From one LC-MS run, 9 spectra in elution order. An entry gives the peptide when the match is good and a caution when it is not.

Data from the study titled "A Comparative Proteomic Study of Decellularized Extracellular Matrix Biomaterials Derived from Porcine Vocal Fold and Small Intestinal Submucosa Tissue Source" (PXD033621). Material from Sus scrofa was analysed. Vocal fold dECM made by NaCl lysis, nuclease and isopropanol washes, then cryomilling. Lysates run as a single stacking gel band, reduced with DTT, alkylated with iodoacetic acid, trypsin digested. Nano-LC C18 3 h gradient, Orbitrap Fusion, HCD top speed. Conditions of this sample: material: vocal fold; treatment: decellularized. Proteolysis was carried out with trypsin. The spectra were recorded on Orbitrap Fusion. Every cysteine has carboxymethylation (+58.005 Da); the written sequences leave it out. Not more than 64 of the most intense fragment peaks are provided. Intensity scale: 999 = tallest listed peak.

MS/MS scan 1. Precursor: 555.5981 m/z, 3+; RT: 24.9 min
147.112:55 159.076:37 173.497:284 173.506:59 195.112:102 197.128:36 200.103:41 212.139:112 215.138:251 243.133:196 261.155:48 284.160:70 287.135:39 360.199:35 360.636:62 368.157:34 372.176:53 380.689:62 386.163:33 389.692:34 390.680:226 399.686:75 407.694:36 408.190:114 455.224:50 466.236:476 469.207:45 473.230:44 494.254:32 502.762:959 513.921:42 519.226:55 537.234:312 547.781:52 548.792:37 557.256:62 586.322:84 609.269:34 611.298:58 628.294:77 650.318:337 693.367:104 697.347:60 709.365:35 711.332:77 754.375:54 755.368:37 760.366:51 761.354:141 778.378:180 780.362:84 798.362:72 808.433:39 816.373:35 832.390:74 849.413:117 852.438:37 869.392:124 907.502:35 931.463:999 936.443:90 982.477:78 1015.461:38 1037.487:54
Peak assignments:
y(1) 147.112
y(2) 261.155
y(3) 408.190
y(4) 537.234
y(5) 650.318
y(6) 778.378
y(6)++ 389.692
y(7) 849.413
y(8) 936.443
y(9) 1037.487
b(2) 243.133
b(3) 372.176
b(6) 557.256
b(7) 628.294
b(9) 816.373
b(11) 1015.461
y(4)-H2O 519.226
y(5)-CH4SO 586.322
y(6)-H2O 760.366
y(6)-NH3 761.354
y(6)-H2O++ 380.689
y(7)-NH3 832.390
b(8)-H2O 711.332
b(9)-H2O 798.362
b(10)-H2O 869.392
a(2) 215.138
internal SAQ 287.135
Candidate sequences:
  LEEAGGATSAQIEM[Oxidation]NK	firm, 99%

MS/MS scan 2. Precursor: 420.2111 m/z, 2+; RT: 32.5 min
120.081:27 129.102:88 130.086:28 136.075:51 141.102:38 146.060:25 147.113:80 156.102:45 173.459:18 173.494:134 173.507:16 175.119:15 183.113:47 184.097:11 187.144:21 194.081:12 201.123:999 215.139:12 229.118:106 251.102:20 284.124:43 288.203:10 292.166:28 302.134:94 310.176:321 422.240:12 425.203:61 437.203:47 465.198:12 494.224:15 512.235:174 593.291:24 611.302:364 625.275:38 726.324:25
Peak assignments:
y(1) 147.113
y(2) 310.176
y(3) 425.203
y(4) 512.235
y(5) 611.302
b(2) 229.118
y(1)-H2O 129.102
y(1)-NH3 130.086
y(2)-H2O 292.166
y(4)-H2O 494.224
y(5)-H2O 593.291
a(2) 201.123
internal VSD-H2O 284.124
internal VSD 302.134
internal VSDY 465.198
imm. Y 136.075
Candidate sequences:
  DIVSDYK	firm, 99%

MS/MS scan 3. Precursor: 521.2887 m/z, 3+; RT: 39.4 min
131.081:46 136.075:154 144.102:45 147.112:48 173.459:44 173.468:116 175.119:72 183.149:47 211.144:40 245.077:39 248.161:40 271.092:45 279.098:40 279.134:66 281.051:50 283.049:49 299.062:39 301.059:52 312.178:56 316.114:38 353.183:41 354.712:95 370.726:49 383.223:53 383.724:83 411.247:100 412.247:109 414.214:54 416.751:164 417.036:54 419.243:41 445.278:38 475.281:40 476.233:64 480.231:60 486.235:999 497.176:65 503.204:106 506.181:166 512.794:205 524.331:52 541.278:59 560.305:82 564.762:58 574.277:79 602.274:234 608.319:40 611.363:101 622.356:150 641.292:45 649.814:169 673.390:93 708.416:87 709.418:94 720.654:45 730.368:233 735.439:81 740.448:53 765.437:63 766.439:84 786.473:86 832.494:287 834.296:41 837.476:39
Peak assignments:
y(1) 147.112
y(2) 248.161
y(6) 622.356
y(7) 735.439
y(8) 832.494
y(8)++ 416.751
b(4) 503.204
b(5) 602.274
b(6) 730.368
b(7)++ 414.214
b(11)++ 608.319
a(5) 574.277
internal CVKP 486.235
Candidate sequences:
  RGQCVKPLFGAVTK	firm, 99%
Probable co-eluting peptide: QQIIDAINK, charge 2, m/z 521.80; its peaks: y(4) 445.278, y(5) 560.305, y(6) 673.390, y(7) 786.473

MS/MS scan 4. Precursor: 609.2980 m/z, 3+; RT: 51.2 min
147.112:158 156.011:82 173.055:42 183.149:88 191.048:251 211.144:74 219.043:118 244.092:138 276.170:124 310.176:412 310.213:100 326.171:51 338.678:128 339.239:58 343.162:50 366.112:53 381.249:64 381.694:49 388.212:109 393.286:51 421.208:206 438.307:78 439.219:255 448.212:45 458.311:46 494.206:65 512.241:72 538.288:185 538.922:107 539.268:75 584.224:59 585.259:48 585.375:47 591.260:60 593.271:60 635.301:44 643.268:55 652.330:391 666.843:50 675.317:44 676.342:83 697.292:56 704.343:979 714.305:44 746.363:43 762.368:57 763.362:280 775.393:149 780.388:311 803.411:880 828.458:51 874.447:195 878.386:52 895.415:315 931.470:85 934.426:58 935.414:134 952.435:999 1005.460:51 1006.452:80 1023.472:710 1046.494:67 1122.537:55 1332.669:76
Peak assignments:
y(1) 147.112
y(2) 310.176
y(3) 439.219
y(4) 538.288
y(5) 652.330
y(6) 780.388
y(7) 895.415
y(7)++ 448.212
y(8) 952.435
y(9) 1023.472
y(9)++ 512.241
y(10) 1122.537
y(12) 1332.669
y(12)++ 666.843
b(2) 219.043
b(3) 366.112
b(4) 494.206
b(5) 591.260
b(6) 704.343
b(7) 803.411
b(8) 874.447
b(9) 931.470
b(10) 1046.494
y(3)-H2O 421.208
y(5)-NH3 635.301
y(6)-NH3 763.362
y(6)-H2O++ 381.694
y(7)-NH3 878.386
y(8)-H2O 934.426
y(8)-NH3 935.414
y(9)-H2O 1005.460
y(9)-NH3 1006.452
a(2) 191.048
internal GD 173.055
internal PI-CO 183.149
internal PI 211.144
internal DQ 244.092
internal FK 276.170
internal PIV 310.213
internal KPI 339.239
internal NVE 343.162
internal PIVA 381.249
internal KPIV 438.307
Candidate sequences:
  GCFKPIVAGDQNVEYK	firm, 99%

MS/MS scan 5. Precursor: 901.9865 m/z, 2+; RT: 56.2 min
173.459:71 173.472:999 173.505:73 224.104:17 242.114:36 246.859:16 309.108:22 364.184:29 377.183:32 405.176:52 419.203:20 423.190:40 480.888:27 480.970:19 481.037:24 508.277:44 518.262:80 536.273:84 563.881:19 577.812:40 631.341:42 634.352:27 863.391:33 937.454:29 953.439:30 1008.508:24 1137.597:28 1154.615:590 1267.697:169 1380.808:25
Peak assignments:
y(11) 1154.615
y(11)++ 577.812
y(12) 1267.697
y(12)++ 634.352
y(13) 1380.808
b(4) 423.190
b(5) 536.273
y(11)-NH3 1137.597
b(3)-H2O 242.114
b(4)-H2O 405.176
b(5)-H2O 518.262
b(6)-H2O 631.341
a(5) 508.277
internal SYI 364.184
Candidate sequences:
  ATSYILPSNTVSLTHAK	tentative, 60%

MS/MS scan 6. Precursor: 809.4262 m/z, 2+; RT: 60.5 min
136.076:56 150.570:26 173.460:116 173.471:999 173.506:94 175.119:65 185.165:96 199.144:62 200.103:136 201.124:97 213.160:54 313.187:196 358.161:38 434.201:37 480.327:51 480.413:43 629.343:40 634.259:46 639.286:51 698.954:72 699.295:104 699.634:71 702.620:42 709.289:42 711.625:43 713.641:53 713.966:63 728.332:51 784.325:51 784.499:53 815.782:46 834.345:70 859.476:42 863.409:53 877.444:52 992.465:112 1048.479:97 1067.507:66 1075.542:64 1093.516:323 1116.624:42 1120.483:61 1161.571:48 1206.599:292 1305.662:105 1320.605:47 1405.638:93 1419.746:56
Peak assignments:
y(1) 175.119
y(4) 434.201
y(8) 877.444
y(9) 992.465
y(10) 1093.516
y(11) 1206.599
y(12) 1305.662
b(2) 200.103
b(3) 313.187
Candidate sequences:
  AQLVITDTTLQDSGR	firm, 99%

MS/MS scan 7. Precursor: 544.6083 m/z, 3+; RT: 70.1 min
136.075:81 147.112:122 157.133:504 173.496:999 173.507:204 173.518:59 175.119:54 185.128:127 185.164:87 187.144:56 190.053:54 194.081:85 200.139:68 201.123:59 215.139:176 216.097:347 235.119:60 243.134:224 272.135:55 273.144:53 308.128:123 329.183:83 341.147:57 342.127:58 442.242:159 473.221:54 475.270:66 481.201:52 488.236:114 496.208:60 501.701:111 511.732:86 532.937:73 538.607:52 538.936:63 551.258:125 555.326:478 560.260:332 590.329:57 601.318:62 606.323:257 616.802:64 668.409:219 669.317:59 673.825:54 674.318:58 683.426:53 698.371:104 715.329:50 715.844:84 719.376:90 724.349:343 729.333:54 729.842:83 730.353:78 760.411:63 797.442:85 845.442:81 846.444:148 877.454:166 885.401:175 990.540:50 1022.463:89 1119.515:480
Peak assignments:
y(1) 147.112
y(2) 308.128
y(7) 885.401
y(8) 1022.463
y(8)++ 511.732
y(9) 1119.515
y(9)++ 560.260
y(10)++ 616.802
y(11)++ 673.825
y(12)++ 724.349
b(2) 185.128
y(9)-H2O++ 551.258
a(2) 157.133
prec-H2O+++ 538.607
prec-NH3+++ 538.936
internal LTN 329.183
Candidate sequences:
  ALTNLPHTDFTLCK	firm, 99%

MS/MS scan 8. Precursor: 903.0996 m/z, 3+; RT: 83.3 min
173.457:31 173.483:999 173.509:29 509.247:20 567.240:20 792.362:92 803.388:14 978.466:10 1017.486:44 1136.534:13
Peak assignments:
y(9) 1017.486
y(9)++ 509.247
y(14)++ 792.362
Candidate sequences:
  TLLGYGYNIEPPDQEPSQVESQSR	tentative, 60%

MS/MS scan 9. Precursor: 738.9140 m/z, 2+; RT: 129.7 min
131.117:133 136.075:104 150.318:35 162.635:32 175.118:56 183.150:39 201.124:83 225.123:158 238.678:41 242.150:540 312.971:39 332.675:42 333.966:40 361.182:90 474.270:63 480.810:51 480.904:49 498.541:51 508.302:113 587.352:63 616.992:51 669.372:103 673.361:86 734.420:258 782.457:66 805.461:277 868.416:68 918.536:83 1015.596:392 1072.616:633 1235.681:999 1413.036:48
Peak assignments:
y(1) 175.118
y(3) 361.182
y(4) 474.270
y(5) 587.352
y(6) 734.420
y(7) 805.461
y(8) 918.536
y(9) 1015.596
y(9)++ 508.302
y(10) 1072.616
y(11) 1235.681
b(2) 242.150
y(12)-H2O++ 673.361
b(2)-NH3 225.123
imm. Y 136.075
Candidate sequences:
  LQYGPLAFILGER	firm, 99%